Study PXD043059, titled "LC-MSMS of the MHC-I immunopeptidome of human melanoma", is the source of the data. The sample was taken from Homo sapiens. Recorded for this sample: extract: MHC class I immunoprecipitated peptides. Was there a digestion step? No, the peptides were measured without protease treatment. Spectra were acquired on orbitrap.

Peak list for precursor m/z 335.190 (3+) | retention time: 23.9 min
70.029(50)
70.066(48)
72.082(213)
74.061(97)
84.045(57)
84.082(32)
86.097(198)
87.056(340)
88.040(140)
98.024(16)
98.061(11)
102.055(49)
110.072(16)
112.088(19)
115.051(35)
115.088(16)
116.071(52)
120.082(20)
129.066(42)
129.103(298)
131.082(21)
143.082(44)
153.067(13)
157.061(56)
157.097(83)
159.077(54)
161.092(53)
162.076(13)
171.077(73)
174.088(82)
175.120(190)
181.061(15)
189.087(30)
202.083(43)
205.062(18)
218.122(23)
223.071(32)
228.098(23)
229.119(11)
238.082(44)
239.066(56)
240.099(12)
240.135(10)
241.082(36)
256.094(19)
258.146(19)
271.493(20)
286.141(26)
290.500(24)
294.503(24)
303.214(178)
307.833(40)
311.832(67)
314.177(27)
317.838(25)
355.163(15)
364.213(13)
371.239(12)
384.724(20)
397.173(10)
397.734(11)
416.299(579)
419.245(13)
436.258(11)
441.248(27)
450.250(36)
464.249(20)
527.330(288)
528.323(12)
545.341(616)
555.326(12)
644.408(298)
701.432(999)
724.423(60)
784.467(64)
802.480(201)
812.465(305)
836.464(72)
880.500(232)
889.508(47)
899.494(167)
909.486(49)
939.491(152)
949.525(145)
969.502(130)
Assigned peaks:
- 72.082: immonium V
- 74.061: immonium T
- 84.045: immonium E-H2O
- 84.082: immonium K-NH3
- 86.097: immonium L/I
- 87.056: a1
- 102.055: immonium E
- 112.088: immonium R-NH3
- 129.103: internal-GV-CO
- 131.082: internal-TG-CO
- 157.097: internal-GV
- 159.077: internal-TG
- 161.092: internal-ST-CO
- 171.077: internal-ST-H2O
- 174.088: a2
- 175.120: y1
- 189.087: internal-ST
- 202.083: b2
- 229.119: internal-VE
- 240.135: internal-TGV-H2O
- 258.146: internal-TGV
- 286.141: internal-GVE
- 303.214: y2
- 416.299: y3
- 436.258: y8-H2O++
- 527.330: y4-H2O
- 545.341: y4
- 644.408: y5
- 701.432: y6
- 784.467: y7-H2O
- 802.480: y7
- 889.508: y8
Matches:
1. NSTGVEIKR [99%]
Modified residues: none
Chemical formula: C41H74N14O15
Cleavages seen: 8 of 8
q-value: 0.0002
Protein match: CCR4-NOT transcription complex subunit 11 (CNOT11, Q9UKZ1)
Position in protein: 320-328
Order not fixed by the main ion series: none